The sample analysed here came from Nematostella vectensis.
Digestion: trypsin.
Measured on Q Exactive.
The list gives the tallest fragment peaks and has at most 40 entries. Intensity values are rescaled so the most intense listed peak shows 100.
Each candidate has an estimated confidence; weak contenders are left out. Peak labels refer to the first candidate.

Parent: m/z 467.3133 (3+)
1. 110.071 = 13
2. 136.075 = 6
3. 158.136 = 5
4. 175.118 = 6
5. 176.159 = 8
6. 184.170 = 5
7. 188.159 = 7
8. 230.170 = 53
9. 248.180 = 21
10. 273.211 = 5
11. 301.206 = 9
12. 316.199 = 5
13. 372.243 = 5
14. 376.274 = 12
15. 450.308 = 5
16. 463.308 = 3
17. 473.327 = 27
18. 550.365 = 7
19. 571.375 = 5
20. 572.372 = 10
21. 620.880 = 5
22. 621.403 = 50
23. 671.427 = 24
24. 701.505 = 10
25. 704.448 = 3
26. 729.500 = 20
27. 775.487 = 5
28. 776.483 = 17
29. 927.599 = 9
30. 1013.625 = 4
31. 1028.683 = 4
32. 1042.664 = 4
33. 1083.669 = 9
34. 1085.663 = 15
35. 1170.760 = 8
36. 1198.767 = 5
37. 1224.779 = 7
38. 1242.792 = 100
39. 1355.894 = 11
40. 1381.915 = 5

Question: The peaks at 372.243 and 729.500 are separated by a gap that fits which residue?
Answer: Here the gap is 357.257, a match for lysine (K) with a TMT 6/10/11-plex tag with its residue mass of 357.258.

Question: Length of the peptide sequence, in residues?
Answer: It contains 7 residues.

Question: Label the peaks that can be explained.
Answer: 376.27 [y1] | 473.33 [y2] | 671.43 [y4] | 1028.68 [y5] | 550.37 [y6++] | 301.21 [b1] | 372.24 [b2] | 729.50 [b3] | 927.60 [b5] | 273.21 [a1] | 701.51 [a3] | 230.17 [cleaved tag]

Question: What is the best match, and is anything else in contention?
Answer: [TMT6plex]-AAK[TMT6plex]PTPK[TMT6plex] (secure, 99%)